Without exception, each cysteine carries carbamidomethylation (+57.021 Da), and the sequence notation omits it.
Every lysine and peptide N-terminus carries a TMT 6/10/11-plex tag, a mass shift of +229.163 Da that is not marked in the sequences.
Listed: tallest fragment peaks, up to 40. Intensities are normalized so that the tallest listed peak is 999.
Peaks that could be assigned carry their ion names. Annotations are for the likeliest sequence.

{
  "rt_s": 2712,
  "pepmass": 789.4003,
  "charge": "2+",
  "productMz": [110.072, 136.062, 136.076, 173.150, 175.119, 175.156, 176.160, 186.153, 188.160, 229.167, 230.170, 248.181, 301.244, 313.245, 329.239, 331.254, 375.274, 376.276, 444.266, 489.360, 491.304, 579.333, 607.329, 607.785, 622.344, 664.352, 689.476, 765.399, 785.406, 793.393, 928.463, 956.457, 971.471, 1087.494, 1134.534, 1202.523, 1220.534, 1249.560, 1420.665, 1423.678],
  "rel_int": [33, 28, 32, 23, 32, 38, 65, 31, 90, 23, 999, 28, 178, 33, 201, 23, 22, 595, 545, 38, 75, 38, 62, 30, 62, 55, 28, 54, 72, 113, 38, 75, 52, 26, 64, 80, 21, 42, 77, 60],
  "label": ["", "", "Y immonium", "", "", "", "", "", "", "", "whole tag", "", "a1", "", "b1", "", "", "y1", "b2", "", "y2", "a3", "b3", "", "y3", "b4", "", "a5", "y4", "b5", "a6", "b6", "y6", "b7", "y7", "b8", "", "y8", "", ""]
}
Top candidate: VDYGEYMDK - almost certain, 99%
Calculated mass: 1576.7849 Da
Share of listed intensity explained: 83%
Bonds covered: 8 of 8
From protein: Single-stranded DNA-binding protein, mitochondrial (Ssbp1, Q9CYR0)
Location: 114-122
Organism: Mus musculus
Residues whose order the peaks leave open: none

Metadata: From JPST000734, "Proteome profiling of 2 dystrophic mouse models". The analysed material came from Mus musculus. Conditions of this sample: strain: C57BL/6 background; material: tibialis anterior muscle; health: mixed: healthy and Duchenne muscular dystrophy models; time: 16 weeks of age; multiplexed genotypes: wild type, mdx, mdx52 (3 mice each); fraction: IEF fraction 19. The proteins were cleaved with trypsin. Mass spectrometer Q Exactive, fragmentation HCD.